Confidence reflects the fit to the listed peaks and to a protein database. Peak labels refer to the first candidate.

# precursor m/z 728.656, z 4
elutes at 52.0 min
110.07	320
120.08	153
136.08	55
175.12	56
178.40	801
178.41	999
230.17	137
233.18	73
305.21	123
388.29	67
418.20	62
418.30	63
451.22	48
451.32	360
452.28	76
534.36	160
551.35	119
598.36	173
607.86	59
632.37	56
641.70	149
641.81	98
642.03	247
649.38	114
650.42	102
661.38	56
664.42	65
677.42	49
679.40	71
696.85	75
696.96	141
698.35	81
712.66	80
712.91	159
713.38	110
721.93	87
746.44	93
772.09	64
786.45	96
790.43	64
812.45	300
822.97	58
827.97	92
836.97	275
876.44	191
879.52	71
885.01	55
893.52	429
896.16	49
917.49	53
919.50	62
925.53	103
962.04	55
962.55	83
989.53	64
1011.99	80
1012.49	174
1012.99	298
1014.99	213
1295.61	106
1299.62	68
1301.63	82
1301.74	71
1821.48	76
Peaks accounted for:
  451.32 y1+ +K(tmtpro)
  598.36 y2+ +M(ox)
  713.38 y3+ +D
  876.44 y4+ +Y
  989.53 y5+ +I
  452.28 b1+ +(tmtpro)-F
  551.35 b2+ +V
  650.42 b3+ +V
  664.42 b7++
  721.93 b8++ +D
  786.45 b9++ +E
  836.97 b10++ +T
  893.52 b11++ +I
  962.04 b12++ +H
  641.70 b12+++
  679.40 b13+++ +I
  772.09 b15+++ +YD
  534.36 y2-CH4SO+
  649.38 y3-CH4SO+
  812.45 y4-CH4SO+
  925.53 y5-CH4SO+
  827.97 b10-H2O++
  885.01 b11-NH3++
  712.66 prec-CH4SO++++
  110.07 H immonium
  120.08 F immonium
  136.08 Y immonium
  305.21 whole tag
  642.03 b12+++ isotope
  712.91 prec-CH4SO++++ isotope
  962.55 b12++ isotope
Interpretation: (tmtpro)-FVVTGSK(tmtpro)DETIHIYDM(ox)K(tmtpro), probability 0.99
Chemical formula: C113[13C]21H214N24[15N]6O38S; Explained intensity: 50%; Cleavages seen: 13 of 16; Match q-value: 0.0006; Protein match: p21-activated protein kinase-interacting protein 1 (PAK1IP1, Q9NWT1); Residues whose order the peaks leave open: T4-K7

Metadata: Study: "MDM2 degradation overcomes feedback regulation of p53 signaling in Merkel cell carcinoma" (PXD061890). Sample from Homo sapiens. The proteins underwent trypsin digestion. Instrument: Orbitrap Fusion Lumos, HCD.